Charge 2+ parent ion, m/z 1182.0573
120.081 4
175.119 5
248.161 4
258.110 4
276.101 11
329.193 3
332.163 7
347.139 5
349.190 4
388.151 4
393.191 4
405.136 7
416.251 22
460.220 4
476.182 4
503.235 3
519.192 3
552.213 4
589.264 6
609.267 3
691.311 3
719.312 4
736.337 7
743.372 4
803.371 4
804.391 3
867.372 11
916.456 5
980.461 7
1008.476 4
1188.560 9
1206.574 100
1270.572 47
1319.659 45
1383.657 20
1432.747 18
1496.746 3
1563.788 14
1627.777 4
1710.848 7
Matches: {"LAM(ox)QEFMILPTGATSFSEAM(ox)R": "near certain, 99%"}
Elemental formula: C102H163N25O33S3
Error: -0.3 ppm
Matched intensity: 81%
Bond coverage: 10 of 20
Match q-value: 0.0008
Fragment ions: [(120.081, "Imm-F"), (175.119, "y1+"), (329.193, "y3-CH4SO+"), (332.163, "b3+"), (347.139, "internal AM(ox)Q"), (393.191, "y3+"), (460.220, "b4+"), (476.182, "internal AM(ox)QE"), (552.213, "internal M(ox)QEF"), (589.264, "b5+"), (609.267, "y5+"), (719.312, "b6-NH3+"), (736.337, "b6+"), (803.371, "b7-CH4SO+"), (867.372, "b7+"), (916.456, "b8-CH4SO+"), (980.461, "b8+"), (1008.476, "y10-CH4SO+"), (1206.574, "y12-CH4SO+"), (1270.572, "y12+"), (1319.659, "y13-CH4SO+"), (1383.657, "y13+"), (1432.747, "y14-CH4SO+"), (1496.746, "y14+"), (1563.788, "y15-CH4SO+"), (1627.777, "y15+"), (1710.848, "y16-CH4SO+")]

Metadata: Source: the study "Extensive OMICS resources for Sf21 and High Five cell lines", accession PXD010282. The study covers Spodoptera frugiperda and Trichoplusia ni. Experimental condition: strain: Sf21; material: cells; extract: tryptic peptides, high pH reversed-phase prefractionated; method: MaxQuant Andromeda peak list, HCD FTMS. Enzyme: trypsin. The peak lists were processed by MaxQuant, which moves fragments of known charge to their 1+ m/z.